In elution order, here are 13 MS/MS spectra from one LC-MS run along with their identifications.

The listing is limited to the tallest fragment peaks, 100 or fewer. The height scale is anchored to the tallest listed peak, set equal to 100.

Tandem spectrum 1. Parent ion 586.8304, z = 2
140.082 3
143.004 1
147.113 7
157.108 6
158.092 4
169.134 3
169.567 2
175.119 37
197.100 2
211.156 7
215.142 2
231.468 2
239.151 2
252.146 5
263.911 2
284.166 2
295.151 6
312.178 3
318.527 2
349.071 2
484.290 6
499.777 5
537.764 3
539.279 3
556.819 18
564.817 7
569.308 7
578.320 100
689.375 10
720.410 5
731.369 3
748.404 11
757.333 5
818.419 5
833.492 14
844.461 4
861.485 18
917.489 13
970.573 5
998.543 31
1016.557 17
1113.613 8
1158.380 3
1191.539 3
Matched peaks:
| m/z | ion |
|---|---|
| 157.11 | y1-H2O |
| 158.09 | y1-NH3 |
| 175.12 | y1 |
| 239.15 | b2-NH3 |
| 284.17 | b5-H2O^2+ |
| 295.15 | y2-NH3 |
| 312.18 | y2 |
| 484.29 | b4 |
| 499.78 | b8^2+ |
| 578.32 | precursor-NH3^2+ |
| 689.38 | y5 |
| 720.41 | a6 |
| 731.37 | b6-NH3 |
| 748.40 | b6 |
| 818.42 | y6 |
| 833.49 | a7 |
| 844.46 | b7-NH3 |
| 861.49 | b7 |
| 917.49 | y7 |
| 998.54 | b8 |
| 1016.56 | y8 |
Sequence: RVVETYIHR
Confidence: almost certain, 99%

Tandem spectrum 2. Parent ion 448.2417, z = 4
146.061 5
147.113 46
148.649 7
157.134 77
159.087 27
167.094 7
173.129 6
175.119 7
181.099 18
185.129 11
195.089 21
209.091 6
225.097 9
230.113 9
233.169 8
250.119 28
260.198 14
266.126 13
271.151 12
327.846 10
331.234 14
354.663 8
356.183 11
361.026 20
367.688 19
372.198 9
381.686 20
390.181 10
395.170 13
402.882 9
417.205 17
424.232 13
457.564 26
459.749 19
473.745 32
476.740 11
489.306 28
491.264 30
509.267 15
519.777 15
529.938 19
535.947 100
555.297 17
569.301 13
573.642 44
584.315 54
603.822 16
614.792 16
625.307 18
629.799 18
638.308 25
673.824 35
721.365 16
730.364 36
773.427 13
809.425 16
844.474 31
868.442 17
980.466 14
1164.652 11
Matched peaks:
| m/z | ion |
|---|---|
| 147.11 | y1 |
| 157.13 | a2 |
| 167.09 | int(GH-CO) |
| 185.13 | b2 |
| 195.09 | int(GH) |
| 225.10 | int(HS) |
| 230.11 | int(SAA) |
| 260.20 | y2 |
| 266.13 | int(AGH) |
| 271.15 | int(NR) |
| 327.85 | y9^3+ |
| 331.23 | y3 |
| 402.88 | y12^3+ |
| 473.75 | b9^2+ |
| 489.31 | y5 |
| 491.26 | y9^2+ |
| 509.27 | b10^2+ |
| 519.78 | y10^2+ |
| 535.95 | y15^3+ |
| 555.30 | y11^2+ |
| 573.64 | y16^3+ |
| 584.32 | b5 |
| 603.82 | y12^2+ |
| 721.37 | b14-H2O^2+ |
| 730.36 | b14^2+ |
| 773.43 | y7 |
| 809.43 | b8 |
| 844.47 | y8 |
Sequence: ALNREPAGHAFHSAALK
Confidence: almost certain, 99%

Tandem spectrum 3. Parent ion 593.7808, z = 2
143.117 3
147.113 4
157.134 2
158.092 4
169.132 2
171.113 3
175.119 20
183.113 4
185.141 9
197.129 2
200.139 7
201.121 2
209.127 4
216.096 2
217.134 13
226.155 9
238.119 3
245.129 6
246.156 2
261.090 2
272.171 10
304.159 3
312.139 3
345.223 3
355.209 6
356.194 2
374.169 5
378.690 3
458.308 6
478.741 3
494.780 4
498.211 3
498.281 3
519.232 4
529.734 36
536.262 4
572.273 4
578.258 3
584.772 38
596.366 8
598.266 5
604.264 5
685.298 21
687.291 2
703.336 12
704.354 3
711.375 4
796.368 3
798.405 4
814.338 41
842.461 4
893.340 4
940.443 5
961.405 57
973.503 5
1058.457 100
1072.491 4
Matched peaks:
| m/z | ion |
|---|---|
| 158.09 | y1-NH3 |
| 175.12 | y1 |
| 209.13 | b2-NH3 |
| 217.13 | int(PF-CO) |
| 226.16 | b2 |
| 245.13 | int(PF) |
| 261.09 | int(ME) |
| 304.16 | y2 |
| 345.22 | a3 |
| 355.21 | b3-H2O |
| 356.19 | b3-NH3 |
| 374.17 | int(PFE) |
| 498.21 | b8-NH3^2+ |
| 529.73 | y8^2+ |
| 572.27 | b5-NH3 |
| 584.77 | precursor-H2O^2+ |
| 598.27 | y4 |
| 685.30 | y5 |
| 814.34 | y6 |
| 961.41 | y7 |
| 1058.46 | y8 |
Sequence: KPFESYMER
Confidence: almost certain, 99%

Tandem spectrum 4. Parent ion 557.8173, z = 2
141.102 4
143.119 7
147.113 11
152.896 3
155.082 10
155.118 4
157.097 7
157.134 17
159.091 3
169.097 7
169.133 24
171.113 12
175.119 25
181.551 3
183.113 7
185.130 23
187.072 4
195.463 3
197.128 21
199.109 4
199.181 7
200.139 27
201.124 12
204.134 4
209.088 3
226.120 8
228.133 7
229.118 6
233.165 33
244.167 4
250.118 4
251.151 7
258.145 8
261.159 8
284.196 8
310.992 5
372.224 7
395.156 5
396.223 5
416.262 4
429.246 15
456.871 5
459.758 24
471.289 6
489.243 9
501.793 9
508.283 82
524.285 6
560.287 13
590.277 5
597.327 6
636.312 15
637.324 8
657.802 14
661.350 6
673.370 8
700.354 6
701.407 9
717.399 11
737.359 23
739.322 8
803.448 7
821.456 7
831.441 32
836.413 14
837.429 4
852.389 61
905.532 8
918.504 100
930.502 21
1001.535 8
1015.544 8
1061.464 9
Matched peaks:
| m/z | ion |
|---|---|
| 147.11 | y1 |
| 157.13 | a2 |
| 185.13 | b2 |
| 258.15 | y2-NH3 |
| 284.20 | b3 |
| 372.22 | y3 |
| 429.25 | y4 |
| 560.29 | y5 |
| 673.37 | y6 |
| 831.44 | y8 |
| 930.50 | y9 |
| 1001.54 | y10 |
Sequence: LAVGTLMGPQK
Confidence: almost certain, 99%
Probably mixed in: FLDTFAQDR (2+, m/z 556.77): y1 175.12, b2 261.16, y4 489.24, y5 636.31, y6 737.36, y7 852.39

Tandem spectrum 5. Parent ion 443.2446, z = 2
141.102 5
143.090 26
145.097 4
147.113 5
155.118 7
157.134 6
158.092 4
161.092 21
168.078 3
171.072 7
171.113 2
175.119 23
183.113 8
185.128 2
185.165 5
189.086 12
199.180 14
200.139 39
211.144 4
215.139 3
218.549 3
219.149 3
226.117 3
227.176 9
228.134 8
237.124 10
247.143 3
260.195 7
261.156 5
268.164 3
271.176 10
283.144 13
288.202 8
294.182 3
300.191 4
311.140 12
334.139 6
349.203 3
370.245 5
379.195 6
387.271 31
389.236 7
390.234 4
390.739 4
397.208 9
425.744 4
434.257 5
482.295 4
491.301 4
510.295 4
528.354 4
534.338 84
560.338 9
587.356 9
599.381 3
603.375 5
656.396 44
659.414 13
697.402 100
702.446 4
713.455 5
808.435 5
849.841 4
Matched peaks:
| m/z | ion |
|---|---|
| 158.09 | y1-NH3 |
| 161.09 | a2 |
| 175.12 | y1 |
| 189.09 | b2 |
| 219.15 | int(FV-CO) |
| 247.14 | int(FV) |
| 271.18 | y2-NH3 |
| 283.14 | int(YF-CO) |
| 288.20 | y2 |
| 311.14 | int(YF) |
| 334.14 | b3-H2O |
| 349.20 | y5^2+ |
| 370.25 | y3-NH3 |
| 387.27 | y3 |
| 534.34 | y4 |
| 697.40 | y5 |
Sequence: STYFVLR
Confidence: almost certain, 99%

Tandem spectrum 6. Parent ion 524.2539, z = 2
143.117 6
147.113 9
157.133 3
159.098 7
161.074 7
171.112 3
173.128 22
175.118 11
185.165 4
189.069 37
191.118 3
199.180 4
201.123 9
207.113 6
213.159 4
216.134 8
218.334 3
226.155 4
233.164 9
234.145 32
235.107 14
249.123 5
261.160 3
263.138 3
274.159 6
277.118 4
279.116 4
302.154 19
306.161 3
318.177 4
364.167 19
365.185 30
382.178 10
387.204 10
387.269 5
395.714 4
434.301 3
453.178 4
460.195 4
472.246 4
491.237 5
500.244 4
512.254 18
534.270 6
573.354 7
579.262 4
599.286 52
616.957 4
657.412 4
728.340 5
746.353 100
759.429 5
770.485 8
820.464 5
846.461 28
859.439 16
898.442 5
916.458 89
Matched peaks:
| m/z | ion |
|---|---|
| 143.12 | int(GI-CO) |
| 147.11 | y1 |
| 161.07 | a2 |
| 171.11 | int(GI) |
| 189.07 | b2 |
| 207.11 | int(FS-CO) |
| 216.13 | y2-H2O |
| 233.16 | int(IF-CO) |
| 234.15 | y2 |
| 235.11 | int(FS) |
| 261.16 | int(IF) |
| 274.16 | a3 |
| 279.12 | int(FM) |
| 302.15 | b3 |
| 364.17 | int(FSF-H2O) |
| 365.19 | y3 |
| 382.18 | int(FSF) |
| 453.18 | int(SFMS) |
| 512.25 | y4 |
| 599.29 | y5 |
| 728.34 | y6-H2O |
| 746.35 | y6 |
| 859.44 | y7 |
| 898.44 | y8-H2O |
| 916.46 | y8 |
Sequence: MGIFSFMSK
Confidence: almost certain, 99%
Probably mixed in: SISWWLVR (2+, m/z 523.79): y1 175.12, b2 201.12, y3 387.27, y4 573.35, y5 759.43, y6 846.46

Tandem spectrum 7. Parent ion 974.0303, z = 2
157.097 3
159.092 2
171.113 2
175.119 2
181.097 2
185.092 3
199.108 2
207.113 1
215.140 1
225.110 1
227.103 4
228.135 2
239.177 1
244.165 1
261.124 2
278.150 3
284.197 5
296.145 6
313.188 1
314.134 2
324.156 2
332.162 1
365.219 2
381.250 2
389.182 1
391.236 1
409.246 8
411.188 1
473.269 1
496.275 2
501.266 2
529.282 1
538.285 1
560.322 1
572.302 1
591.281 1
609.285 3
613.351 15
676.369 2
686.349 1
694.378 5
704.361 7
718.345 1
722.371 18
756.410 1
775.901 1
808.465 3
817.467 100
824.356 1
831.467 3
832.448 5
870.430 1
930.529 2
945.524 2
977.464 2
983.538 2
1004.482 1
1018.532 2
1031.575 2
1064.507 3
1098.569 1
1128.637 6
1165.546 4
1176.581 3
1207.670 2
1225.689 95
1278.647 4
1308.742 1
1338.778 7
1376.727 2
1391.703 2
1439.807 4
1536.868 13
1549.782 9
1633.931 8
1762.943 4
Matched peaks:
| m/z | ion |
|---|---|
| 157.10 | a2 |
| 171.11 | int(PT-CO) |
| 175.12 | y1 |
| 181.10 | int(PT-H2O) |
| 185.09 | b2 |
| 199.11 | int(PT) |
| 215.14 | int(TL) |
| 227.10 | int(PE) |
| 313.19 | int(IAQ) |
| 314.13 | b3 |
| 324.16 | int(PEP) |
| 409.25 | int(PPTL) |
| 411.19 | b4 |
| 560.32 | y5 |
| 591.28 | b6-H2O |
| 609.29 | b6 |
| 613.35 | y12^2+ |
| 694.38 | a7 |
| 704.36 | b7-H2O |
| 722.37 | b7 |
| 808.47 | y16-H2O^2+ |
| 817.47 | y16^2+ |
| 831.47 | y8 |
| 930.53 | y9 |
| 1031.58 | y10 |
| 1098.57 | b11-H2O |
| 1128.64 | y11 |
| 1207.67 | y12-H2O |
| 1225.69 | y12 |
| 1338.78 | y13 |
| 1439.81 | y14 |
| 1536.87 | y15 |
| 1633.93 | y16 |
| 1762.94 | y17 |
Sequence: SPEPPTLPPTVSAIAQSVR
Confidence: almost certain, 99%

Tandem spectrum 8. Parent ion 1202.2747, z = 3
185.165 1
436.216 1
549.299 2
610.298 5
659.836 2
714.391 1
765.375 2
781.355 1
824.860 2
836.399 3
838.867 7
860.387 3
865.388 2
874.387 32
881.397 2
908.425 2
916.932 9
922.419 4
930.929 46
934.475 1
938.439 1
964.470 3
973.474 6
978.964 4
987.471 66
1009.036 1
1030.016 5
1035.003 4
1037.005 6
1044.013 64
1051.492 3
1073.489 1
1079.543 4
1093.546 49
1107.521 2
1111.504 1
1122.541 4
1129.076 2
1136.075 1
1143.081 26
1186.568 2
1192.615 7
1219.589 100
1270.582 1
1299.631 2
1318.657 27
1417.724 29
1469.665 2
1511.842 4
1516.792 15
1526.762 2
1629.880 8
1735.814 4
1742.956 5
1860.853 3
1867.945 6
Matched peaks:
| m/z | ion |
|---|---|
| 185.17 | a2 |
| 436.22 | y4 |
| 549.30 | y5 |
| 610.30 | y12^2+ |
| 659.84 | y13^2+ |
| 765.38 | y7 |
| 836.40 | y8 |
| 964.47 | y9 |
| 1051.49 | y10 |
| 1122.54 | y11 |
| 1219.59 | y12 |
| 1318.66 | y13 |
| 1417.72 | y14 |
| 1516.79 | y15 |
| 1629.88 | y16 |
| 1742.96 | y17 |
Sequence: IVDDSM[Oxidation]IGEHAQHNDAILLVVVPASQASEISSSR
Confidence: highly likely, 90%

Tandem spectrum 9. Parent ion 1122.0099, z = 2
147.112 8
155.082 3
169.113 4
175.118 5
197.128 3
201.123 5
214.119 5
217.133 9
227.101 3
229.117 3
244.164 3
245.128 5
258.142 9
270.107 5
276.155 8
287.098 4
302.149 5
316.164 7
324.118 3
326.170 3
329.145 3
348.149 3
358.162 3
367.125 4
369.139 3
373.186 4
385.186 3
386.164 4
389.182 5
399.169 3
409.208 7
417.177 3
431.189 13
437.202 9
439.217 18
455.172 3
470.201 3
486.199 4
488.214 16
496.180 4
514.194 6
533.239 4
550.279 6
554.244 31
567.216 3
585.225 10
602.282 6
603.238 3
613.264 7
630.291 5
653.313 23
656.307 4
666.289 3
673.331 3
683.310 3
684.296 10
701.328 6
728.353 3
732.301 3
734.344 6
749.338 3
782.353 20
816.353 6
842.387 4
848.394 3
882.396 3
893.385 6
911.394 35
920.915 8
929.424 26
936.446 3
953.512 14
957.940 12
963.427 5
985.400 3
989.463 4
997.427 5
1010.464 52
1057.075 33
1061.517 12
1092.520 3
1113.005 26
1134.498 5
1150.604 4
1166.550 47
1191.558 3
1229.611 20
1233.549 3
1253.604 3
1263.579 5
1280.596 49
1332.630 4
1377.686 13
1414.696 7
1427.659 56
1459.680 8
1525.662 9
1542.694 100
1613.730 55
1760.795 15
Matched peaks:
| m/z | ion |
|---|---|
| 147.11 | y1 |
| 258.14 | y2-H2O |
| 276.16 | y2 |
| 324.12 | b3 |
| 409.21 | a4 |
| 437.20 | b4 |
| 550.28 | b5 |
| 630.29 | y5-NH3 |
| 1061.52 | y9 |
| 1113.01 | precursor-H2O^2+ |
| 1229.61 | y11 |
| 1542.69 | y14-CH4SO |
Sequence: [Gln->pyro-Glu]-QPDLLSM[Oxidation]DDPAPMVSELEEK
Confidence: highly likely, 90%

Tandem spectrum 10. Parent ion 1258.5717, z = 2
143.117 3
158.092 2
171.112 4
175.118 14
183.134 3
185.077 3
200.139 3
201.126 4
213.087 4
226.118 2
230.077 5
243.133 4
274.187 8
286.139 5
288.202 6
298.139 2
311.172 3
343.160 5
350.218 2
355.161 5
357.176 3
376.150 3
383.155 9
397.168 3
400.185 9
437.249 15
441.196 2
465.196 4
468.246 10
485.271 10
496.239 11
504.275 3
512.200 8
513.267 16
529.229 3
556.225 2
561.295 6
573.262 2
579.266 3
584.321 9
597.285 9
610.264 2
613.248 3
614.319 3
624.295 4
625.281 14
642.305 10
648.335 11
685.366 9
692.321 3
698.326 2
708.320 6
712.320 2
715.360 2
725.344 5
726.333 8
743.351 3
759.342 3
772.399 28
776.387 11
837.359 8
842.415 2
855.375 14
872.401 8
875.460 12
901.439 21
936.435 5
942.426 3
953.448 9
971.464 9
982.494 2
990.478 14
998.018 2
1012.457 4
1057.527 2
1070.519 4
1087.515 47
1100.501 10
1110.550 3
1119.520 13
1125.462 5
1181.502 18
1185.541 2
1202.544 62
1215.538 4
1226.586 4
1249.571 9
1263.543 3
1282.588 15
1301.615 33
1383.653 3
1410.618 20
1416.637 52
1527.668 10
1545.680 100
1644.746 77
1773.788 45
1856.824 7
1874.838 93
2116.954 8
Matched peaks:
| m/z | ion |
|---|---|
| 143.12 | a2 |
| 158.09 | y1-NH3 |
| 171.11 | b2 |
| 175.12 | y1 |
| 230.08 | int(DN) |
| 243.13 | int(LE) |
| 274.19 | y2 |
| 286.14 | b3 |
| 343.16 | int(LDN) |
| 357.18 | int(NLE) |
| 383.16 | b4-NH3 |
| 400.19 | b4 |
| 437.25 | y3 |
| 465.20 | int(ESTF) |
| 485.27 | a5 |
| 496.24 | b5-NH3 |
| 513.27 | b5 |
| 584.32 | y4 |
| 624.30 | b6-H2O |
| 625.28 | b6-NH3 |
| 642.31 | b6 |
| 685.37 | y5 |
| 715.36 | a7 |
| 725.34 | b7-H2O |
| 726.33 | b7-NH3 |
| 743.35 | b7 |
| 772.40 | y6 |
| 855.38 | b8-NH3 |
| 872.40 | b8 |
| 901.44 | y7 |
| 953.45 | b9-H2O |
| 971.46 | b9 |
| 1087.52 | y8 |
| 1100.50 | b10 |
| 1202.54 | y9 |
| 1215.54 | b11 |
| 1249.57 | precursor-H2O^2+ |
| 1301.62 | y10 |
| 1416.64 | y11 |
| 1527.67 | y12-H2O |
| 1545.68 | y12 |
| 1644.75 | y13 |
| 1773.79 | y14 |
| 1856.82 | y15-H2O |
| 1874.84 | y15 |
| 2116.95 | y17 |
Sequence: GLDNLETEVEDVDWESTFYVR
Confidence: almost certain, 99%

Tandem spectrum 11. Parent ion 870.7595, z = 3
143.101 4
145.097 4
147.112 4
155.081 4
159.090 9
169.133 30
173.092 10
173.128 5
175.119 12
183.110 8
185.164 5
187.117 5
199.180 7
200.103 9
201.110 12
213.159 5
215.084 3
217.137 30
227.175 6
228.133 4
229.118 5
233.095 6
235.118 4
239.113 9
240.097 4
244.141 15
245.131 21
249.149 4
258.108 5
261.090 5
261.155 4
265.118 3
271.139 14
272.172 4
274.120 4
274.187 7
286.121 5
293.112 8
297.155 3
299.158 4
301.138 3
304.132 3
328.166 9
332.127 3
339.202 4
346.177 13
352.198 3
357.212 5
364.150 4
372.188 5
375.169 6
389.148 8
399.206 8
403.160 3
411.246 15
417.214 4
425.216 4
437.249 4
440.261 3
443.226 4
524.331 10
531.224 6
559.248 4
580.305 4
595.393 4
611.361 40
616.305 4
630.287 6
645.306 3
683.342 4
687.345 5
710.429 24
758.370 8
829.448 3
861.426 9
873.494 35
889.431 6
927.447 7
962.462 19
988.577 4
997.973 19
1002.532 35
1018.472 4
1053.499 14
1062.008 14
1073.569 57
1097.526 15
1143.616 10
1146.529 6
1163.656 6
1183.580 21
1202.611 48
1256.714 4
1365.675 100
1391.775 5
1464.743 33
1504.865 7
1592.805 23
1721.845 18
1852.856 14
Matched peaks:
| m/z | ion |
|---|---|
| 145.10 | int(TA-CO) |
| 155.08 | int(TA-H2O) |
| 173.09 | int(TA) |
| 175.12 | y1 |
| 200.10 | int(AQ) |
| 215.08 | int(MT-H2O) |
| 217.14 | a2 |
| 228.13 | int(QV) |
| 233.10 | int(MT) |
| 240.10 | int(EQ-H2O) |
| 245.13 | b2 |
| 258.11 | int(EQ) |
| 261.09 | int(ME) |
| 265.12 | int(YE-CO) |
| 271.14 | int(AAQ) |
| 274.12 | int(AAM) |
| 274.19 | y2 |
| 286.12 | int(MTA-H2O) |
| 293.11 | int(YE) |
| 304.13 | int(MTA) |
| 328.17 | b3-H2O |
| 332.13 | int(AME) |
| 346.18 | b3 |
| 364.15 | int(YEA) |
| 372.19 | int(TAAQ) |
| 375.17 | int(MTAA) |
| 389.15 | int(MEQ) |
| 399.21 | b4-H2O |
| 411.25 | y3 |
| 417.21 | b4 |
| 437.25 | y7^2+ |
| 524.33 | y4 |
| 611.36 | y5 |
| 616.31 | b6 |
| 683.34 | y11^2+ |
| 687.35 | b7 |
| 710.43 | y6 |
| 861.43 | y14^2+ |
| 873.49 | y7 |
| 889.43 | b9 |
| 962.46 | y16^2+ |
| 997.97 | y17^2+ |
| 1002.53 | y8 |
| 1018.47 | b10 |
| 1053.50 | y18-NH3^2+ |
| 1062.01 | y18^2+ |
| 1073.57 | y9 |
| 1097.53 | y19^2+ |
| 1146.53 | b11 |
| 1183.58 | y21^2+ |
| 1202.61 | y10 |
| 1365.68 | y11 |
| 1464.74 | y12 |
| 1592.81 | y13 |
| 1721.85 | y14 |
Sequence: LMTAAQAAMEQVYEAEYVSLHVR
Confidence: almost certain, 99%

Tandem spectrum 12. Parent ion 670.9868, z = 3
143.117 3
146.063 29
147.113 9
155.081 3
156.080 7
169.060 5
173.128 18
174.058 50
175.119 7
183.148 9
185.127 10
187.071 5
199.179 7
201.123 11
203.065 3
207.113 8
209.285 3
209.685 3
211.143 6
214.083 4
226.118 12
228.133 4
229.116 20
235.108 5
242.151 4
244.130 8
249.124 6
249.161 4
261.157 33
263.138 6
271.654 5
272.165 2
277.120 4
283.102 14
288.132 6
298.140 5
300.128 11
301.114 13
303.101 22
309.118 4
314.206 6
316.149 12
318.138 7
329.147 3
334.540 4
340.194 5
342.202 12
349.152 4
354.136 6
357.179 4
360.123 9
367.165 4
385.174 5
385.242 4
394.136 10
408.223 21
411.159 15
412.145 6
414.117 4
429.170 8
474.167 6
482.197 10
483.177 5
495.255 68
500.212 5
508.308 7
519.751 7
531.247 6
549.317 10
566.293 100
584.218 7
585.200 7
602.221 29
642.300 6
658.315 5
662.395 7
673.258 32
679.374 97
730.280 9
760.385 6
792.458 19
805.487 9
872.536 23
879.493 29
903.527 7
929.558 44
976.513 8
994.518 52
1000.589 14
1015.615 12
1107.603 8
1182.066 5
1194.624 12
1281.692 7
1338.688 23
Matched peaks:
| m/z | ion |
|---|---|
| 146.06 | a1 |
| 147.11 | y1 |
| 169.06 | int(EG-H2O) |
| 173.13 | int(SL-CO) |
| 174.06 | b1 |
| 185.13 | int(IA) |
| 187.07 | int(EG) |
| 201.12 | int(SL) |
| 203.07 | int(DS) |
| 207.11 | int(SF-CO) |
| 235.11 | int(SF) |
| 244.13 | y2-NH3 |
| 261.16 | y2 |
| 283.10 | int(EGN-H2O) |
| 298.14 | int(SLD-H2O) |
| 300.13 | int(GNQ) |
| 301.11 | int(EGN) |
| 303.10 | b2 |
| 314.21 | int(SLI) |
| 316.15 | int(SLD) |
| 340.19 | y6^2+ |
| 349.15 | int(SFN) |
| 360.12 | b3 |
| 385.24 | int(SLIA) |
| 408.22 | y3 |
| 429.17 | int(EGNQ) |
| 474.17 | b4 |
| 495.26 | y4 |
| 566.29 | y5 |
| 584.22 | b5-H2O |
| 585.20 | b5-NH3 |
| 602.22 | b5 |
| 673.26 | b6 |
| 679.37 | y6 |
| 730.28 | b7 |
| 760.39 | y15-H2O^2+ |
| 792.46 | y7 |
| 879.49 | y8 |
| 976.51 | y9-H2O |
| 994.52 | y9 |
| 1107.60 | y10 |
| 1194.62 | y11 |
| 1338.69 | y13 |
Sequence: [Acetyl]-MEGNQAGSSLDSLIASFNK
Confidence: almost certain, 99%

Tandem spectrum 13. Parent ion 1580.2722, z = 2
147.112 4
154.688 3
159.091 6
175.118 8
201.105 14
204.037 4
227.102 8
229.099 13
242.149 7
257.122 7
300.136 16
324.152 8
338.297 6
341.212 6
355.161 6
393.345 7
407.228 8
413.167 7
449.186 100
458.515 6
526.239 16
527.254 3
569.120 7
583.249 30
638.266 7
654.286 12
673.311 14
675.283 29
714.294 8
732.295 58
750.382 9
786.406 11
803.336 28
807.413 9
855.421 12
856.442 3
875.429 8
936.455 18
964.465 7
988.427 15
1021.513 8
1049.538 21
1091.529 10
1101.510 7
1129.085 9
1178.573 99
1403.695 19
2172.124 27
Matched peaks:
| m/z | ion |
|---|---|
| 159.09 | imm. W |
| 201.11 | int(PM-CO) |
| 227.10 | int(EP) |
| 229.10 | int(PM) |
| 242.15 | b2 |
| 257.12 | int(NAA) |
| 300.14 | int(PMA) |
| 324.15 | int(PEP) |
| 355.16 | int(EPQ) |
| 449.19 | y4 |
| 675.28 | y6 |
| 714.29 | y7-H2O |
| 732.30 | y7 |
| 803.34 | y8 |
| 807.41 | b6 |
| 936.46 | b7 |
| 964.47 | b16-H2O^2+ |
| 988.43 | y10 |
| 1021.51 | b17-NH3^2+ |
| 1049.54 | b8 |
| 1101.51 | y11 |
| 1178.57 | b9 |
| 1403.70 | b11 |
| 2172.12 | b18 |
Sequence: LQLWHEELEPQNSLLDILNAAGPEPMAM
Confidence: highly likely, 90%

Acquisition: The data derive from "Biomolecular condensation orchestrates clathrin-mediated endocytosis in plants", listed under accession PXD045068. The sample is from Arabidopsis thaliana. The sample: strain: PSB-D; material: cell suspension culture. Cleavage enzyme: trypsin. The instrument in this experiment was Q Exactive.